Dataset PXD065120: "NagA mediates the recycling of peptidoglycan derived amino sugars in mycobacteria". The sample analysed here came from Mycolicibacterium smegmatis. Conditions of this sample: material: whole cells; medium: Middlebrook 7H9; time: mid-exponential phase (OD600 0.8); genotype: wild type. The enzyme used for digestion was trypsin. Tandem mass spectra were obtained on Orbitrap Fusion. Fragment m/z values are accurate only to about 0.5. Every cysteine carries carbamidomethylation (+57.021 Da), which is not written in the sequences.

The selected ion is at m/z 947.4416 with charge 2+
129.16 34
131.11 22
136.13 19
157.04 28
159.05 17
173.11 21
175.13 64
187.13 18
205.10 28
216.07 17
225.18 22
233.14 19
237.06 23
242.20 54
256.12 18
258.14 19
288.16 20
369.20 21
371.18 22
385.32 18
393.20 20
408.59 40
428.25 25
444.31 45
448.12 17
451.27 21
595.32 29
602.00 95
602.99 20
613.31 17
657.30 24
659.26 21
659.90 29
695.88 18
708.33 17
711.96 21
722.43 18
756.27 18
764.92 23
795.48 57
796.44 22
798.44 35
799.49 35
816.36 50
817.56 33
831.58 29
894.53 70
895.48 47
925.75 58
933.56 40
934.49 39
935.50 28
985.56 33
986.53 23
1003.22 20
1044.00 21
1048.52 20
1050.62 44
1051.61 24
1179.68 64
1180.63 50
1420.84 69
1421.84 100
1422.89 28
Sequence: TMNTEDTVADWADRIR (confidence 99%)
Modifications: none
Calculated mass: 1892.8687 Da
Error: -0.0 ppm
Intensity explained: 23%
Bonds covered: 8 of 15
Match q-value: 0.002
Protein match: Tyrosine--tRNA ligase (tyrS, A0QYR4)
Protein positions: 95-110
Species: Mycolicibacterium smegmatis
Peak assignments:
mz,ion
175.13,y1+
288.16,y2+
444.31,y3+
816.36,y6+
602.00,y10++
659.26,y11++
831.58,y14++
233.14,b2+
448.12,b4+
157.04,y1-H2O+
613.31,y5-NH3+
205.10,a2+
159.05,immonium W
817.56,y6+ 13C